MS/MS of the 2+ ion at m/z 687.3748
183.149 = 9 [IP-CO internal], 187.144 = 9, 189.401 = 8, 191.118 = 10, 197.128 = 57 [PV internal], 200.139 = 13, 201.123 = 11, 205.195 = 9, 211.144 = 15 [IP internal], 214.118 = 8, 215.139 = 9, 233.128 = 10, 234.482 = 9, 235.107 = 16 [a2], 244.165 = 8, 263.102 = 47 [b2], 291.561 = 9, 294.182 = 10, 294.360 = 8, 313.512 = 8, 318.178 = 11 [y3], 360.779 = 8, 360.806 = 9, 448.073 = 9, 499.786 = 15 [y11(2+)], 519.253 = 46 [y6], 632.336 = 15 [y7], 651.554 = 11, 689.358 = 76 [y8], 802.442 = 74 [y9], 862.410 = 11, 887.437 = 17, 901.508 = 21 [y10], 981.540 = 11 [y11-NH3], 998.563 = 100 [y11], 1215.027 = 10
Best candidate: FDIPVIGIGGSNGK
ID confidence: 99%
PTMs: none; Cleavages seen: 8 of 13; Source protein: UDP-N-acetylmuramoyl-tripeptide--D-alanyl-D-alanine ligase (murF, Q8KGD0); Residues: 114-127; Organism: Chlorobaculum tepidum; Precursor neutral mass: 1372.735 Da

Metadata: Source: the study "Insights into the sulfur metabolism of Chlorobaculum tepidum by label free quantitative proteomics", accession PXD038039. Species of origin: Chlorobaculum tepidum TLS. Lysis in S-TRAP buffer, TCEP/IAA, S-TRAP digestion, C18 desalting; nanoLC (C18, 45 min gradient for globules, 180 min for cells) on Orbitrap Fusion Lumos, DDA, HCD. Recorded for this sample: material: whole cell lysate; time: 40 hours post incubation. Digestion enzyme: trypsin. The method of fragmentation was HCD.